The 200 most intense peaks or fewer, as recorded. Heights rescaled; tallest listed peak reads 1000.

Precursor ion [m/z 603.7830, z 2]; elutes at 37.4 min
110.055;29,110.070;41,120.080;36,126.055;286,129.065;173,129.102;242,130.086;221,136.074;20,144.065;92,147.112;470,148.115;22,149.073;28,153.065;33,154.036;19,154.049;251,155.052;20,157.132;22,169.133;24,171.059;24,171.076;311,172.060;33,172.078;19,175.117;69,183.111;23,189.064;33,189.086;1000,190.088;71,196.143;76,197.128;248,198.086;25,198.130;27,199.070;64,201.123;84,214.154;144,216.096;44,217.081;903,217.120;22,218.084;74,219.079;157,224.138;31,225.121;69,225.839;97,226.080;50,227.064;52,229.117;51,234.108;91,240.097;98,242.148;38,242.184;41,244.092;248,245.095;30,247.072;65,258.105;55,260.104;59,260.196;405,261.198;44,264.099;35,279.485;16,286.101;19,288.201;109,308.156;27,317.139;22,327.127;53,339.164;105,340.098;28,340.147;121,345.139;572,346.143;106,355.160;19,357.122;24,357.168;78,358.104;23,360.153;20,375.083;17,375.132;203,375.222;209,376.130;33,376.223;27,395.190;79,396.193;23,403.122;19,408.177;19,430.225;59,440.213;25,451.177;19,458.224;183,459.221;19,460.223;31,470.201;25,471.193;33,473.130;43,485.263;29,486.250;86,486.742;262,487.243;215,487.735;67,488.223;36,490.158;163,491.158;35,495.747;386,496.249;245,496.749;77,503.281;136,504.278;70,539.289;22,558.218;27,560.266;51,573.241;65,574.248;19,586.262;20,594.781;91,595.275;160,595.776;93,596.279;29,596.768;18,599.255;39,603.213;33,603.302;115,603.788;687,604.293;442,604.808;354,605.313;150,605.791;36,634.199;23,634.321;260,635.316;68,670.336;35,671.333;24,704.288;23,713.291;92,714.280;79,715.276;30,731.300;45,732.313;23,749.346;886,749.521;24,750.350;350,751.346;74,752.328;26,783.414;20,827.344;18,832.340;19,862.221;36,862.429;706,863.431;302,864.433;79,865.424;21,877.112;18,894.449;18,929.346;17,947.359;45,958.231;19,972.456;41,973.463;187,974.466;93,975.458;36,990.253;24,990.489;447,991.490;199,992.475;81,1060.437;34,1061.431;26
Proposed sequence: SEQIDMQDIK (0.99)
PTMs: none
Elemental formula: C49H83N13O20S
Bond coverage: 9 of 9
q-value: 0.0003
From protein: AT-rich interactive domain-containing protein 2 (ARID2, Q68CP9)
Position in protein: 1341-1350
Taxon: Homo sapiens
Neutral mass: 1205.551 Da
Cleavage: one end was not made by the enzyme
Interpreted peaks: [(129.102, "y1-18"), (130.086, "y1-17"), (147.112, "y1"), (148.115, "y1 13C"), (189.086, "a2"), (190.088, "a2 13C"), (199.070, "b2-18"), (201.123, "int(ID-28)"), (214.154, "int(QI-28)"), (216.096, "int(QD-28)"), (217.081, "b2"), (218.084, "b2 13C"), (219.079, "int(DM-28)"), (229.117, "int(ID)"), (240.097, "int(EQ-18)"), (242.148, "int(QI)"), (242.184, "y2-18"), (244.092, "int(QD)"), (245.095, "int(QD) 13C"), (247.072, "int(DM)"), (258.105, "int(EQ)"), (260.104, "int(MQ)"), (260.196, "y2"), (261.198, "y2 13C"), (327.127, "b3-18"), (345.139, "b3"), (346.143, "b3 13C"), (375.132, "int(DMQ)"), (375.222, "y3"), (376.223, "y3 13C"), (430.225, "a4"), (440.213, "b4-18"), (458.224, "b4"), (486.250, "y4-17"), (486.742, "y8-18^2"), (487.243, "y8-18^2 13C"), (490.158, "int(DMQD)"), (491.158, "int(DMQD) 13C"), (495.747, "y8^2"), (496.249, "y8^2 13C"), (496.749, "y8^2 13C2"), (503.281, "y4"), (560.266, "y9^2"), (594.781, "precursor-18^2"), (595.275, "precursor-17^2"), (595.776, "precursor-17^2 13C"), (596.279, "precursor-17^2 13C2"), (603.788, "precursor^2"), (604.293, "precursor^2 13C"), (634.321, "y5"), (704.288, "b6"), (732.313, "y6-17"), (749.346, "y6"), (750.350, "y6 13C"), (751.346, "y6 13C2"), (832.340, "b7"), (862.429, "y7"), (863.431, "y7 13C"), (864.433, "y7 13C2"), (973.463, "y8-17"), (974.466, "y8-17 13C"), (990.489, "y8"), (991.490, "y8 13C")]

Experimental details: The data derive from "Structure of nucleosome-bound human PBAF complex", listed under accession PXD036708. Sample source (organism): Homo sapiens. Experimental condition: strain: Expi293F; material: purified recombinant PBAF complex bound to acetylated nucleosome; treatment: DSS cross-linking with ADP-BeF3. Enzymatic digestion was performed using trypsin. Instrument: Q Exactive (fragmentation by HCD).